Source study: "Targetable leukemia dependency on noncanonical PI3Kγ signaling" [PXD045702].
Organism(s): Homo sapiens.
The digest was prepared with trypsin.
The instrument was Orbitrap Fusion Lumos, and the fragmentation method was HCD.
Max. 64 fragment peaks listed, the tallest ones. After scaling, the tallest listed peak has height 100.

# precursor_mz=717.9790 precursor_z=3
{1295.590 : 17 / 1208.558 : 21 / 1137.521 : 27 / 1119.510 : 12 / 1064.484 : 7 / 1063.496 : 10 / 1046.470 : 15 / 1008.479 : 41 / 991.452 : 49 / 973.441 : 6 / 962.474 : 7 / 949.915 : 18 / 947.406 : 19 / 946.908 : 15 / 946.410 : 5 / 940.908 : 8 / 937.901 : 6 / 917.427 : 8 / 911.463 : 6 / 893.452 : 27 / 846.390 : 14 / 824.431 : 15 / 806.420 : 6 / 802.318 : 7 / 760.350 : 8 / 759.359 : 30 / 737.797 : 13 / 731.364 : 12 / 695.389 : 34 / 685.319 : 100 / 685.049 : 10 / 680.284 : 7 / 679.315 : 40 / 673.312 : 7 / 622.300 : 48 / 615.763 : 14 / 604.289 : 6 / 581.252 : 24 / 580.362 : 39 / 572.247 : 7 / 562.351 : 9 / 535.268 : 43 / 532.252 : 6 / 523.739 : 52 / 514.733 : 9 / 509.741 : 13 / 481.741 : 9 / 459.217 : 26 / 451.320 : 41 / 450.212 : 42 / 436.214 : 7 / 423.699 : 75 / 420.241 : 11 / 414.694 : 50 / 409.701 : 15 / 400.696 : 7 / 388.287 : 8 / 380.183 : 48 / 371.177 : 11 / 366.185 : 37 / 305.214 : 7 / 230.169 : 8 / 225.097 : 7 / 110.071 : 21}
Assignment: (+304.21)-DDSHSAEDS(+79.97)EDEK(+304.21), 99%
Error: +0.6 ppm | Intensity explained: 75% | Cleavages seen: 12 of 12 | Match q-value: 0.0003 | Protein: Nuclear ubiquitous casein and cyclin-dependent kinase substrate 1 (NUCKS1, Q9H1E3) | Precursor neutral mass: 2150.915 Da | Residues the ladder does not order: none
Peak assignments: 110.071 (Imm-H); 225.097 (int SH); 305.214 (whole tag); 371.177 (b4-18(2+)); 380.183 (b4(2+)); 414.694 (b5-18(2+)); 420.241 (b1); 423.699 (b5(2+)); 450.212 (b6-18(2+)); 451.320 (y1); 459.217 (b6(2+)); 514.733 (b7-18(2+)); 523.739 (b7(2+)); 535.268 (b2); 562.351 (y2-18); 572.247 (b8-18(2+)); 580.362 (y2); 581.252 (b8(2+)); 604.289 (b3-18); 615.763 (b9-98(2+)); 622.300 (b3); 680.284 (b10-98(2+)); 685.319 (precursor-98(3+)); 695.389 (y3); 731.364 (a4); 737.797 (b11-98(2+)); 759.359 (b4); 760.350 (y11-98(2+)); 802.318 (b12-98(2+)); 806.420 (y4-18); 824.431 (y4); 846.390 (b5); 893.452 (y5-98); 917.427 (b6); 1008.479 (y6-98); 1046.470 (b7); 1137.521 (y7-98); 1208.558 (y8-98); 1295.590 (y9-98)